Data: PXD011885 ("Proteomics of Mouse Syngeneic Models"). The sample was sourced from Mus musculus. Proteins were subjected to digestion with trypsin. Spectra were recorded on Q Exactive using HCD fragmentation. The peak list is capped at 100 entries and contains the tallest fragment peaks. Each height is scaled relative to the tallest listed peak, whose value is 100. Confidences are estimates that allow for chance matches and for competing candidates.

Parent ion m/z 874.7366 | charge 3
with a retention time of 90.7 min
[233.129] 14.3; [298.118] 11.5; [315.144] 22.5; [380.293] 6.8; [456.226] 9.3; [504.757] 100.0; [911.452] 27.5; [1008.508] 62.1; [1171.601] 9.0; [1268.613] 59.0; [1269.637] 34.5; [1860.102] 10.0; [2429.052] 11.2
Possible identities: {"WQYFEGDVSNGAPYPPC(cam)SGVHVR": 0.60}
Neutral mass: 2621.188 Da
Assignments:
  298.118 b2-NH3
  315.144 b2
  456.226 y8^2
  504.757 y9^2
  911.452 y8
  1008.508 y9
  1268.613 y11